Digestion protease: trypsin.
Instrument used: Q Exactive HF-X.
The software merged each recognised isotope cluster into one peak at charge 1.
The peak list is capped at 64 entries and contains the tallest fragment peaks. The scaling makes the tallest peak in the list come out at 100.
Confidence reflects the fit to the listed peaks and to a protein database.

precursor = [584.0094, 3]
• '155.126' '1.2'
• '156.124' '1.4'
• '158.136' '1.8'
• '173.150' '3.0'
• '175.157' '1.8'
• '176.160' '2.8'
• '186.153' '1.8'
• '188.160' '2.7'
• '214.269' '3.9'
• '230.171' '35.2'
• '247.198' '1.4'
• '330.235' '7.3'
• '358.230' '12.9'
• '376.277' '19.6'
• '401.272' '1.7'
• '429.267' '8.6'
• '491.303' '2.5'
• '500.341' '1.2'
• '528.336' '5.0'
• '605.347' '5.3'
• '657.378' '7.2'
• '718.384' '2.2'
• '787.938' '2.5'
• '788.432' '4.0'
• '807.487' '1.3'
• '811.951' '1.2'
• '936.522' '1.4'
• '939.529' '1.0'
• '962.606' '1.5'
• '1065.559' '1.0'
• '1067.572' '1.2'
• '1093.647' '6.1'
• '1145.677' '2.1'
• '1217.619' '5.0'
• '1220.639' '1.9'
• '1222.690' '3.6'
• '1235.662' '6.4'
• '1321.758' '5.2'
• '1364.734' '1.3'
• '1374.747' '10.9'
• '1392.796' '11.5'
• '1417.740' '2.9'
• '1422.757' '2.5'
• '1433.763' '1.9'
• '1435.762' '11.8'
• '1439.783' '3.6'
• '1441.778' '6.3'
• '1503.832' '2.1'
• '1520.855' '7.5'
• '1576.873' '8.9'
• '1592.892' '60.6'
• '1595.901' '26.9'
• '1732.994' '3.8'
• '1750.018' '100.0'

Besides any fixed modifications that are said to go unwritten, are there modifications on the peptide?
Yes; a TMT 6/10/11-plex tag on the N-terminus, a TMT 6/10/11-plex tag on K6 and a TMT 6/10/11-plex tag on K9.

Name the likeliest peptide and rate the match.
[TMT6plex]-QAVEMK[TMT6plex]NDK[TMT6plex]
Posterior probability: 0.99

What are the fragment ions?
376.277: y1+ | 491.303: y2+ | 605.347: y3+ | 962.606: y4+ | 1093.647: y5+ | 1222.690: y6+ | 1321.758: y7+ | 1392.796: y8+ | 358.230: b1+ | 429.267: b2+ | 528.336: b3+ | 657.378: b4+ | 1145.677: b6+ | 1374.747: b8+ | 330.235: a1+ | 401.272: a2+ | 500.341: a3+ | 1750.018: parent+ | 230.171: cleaved tag

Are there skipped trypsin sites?
1, namely after K6.

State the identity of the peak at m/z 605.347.
What appears at m/z 605.347 is y3+, namely the last 3 residues (NDK), charge 1+.

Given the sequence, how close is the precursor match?
The calculated m/z is 584.0094, so the error is 0.0 ppm.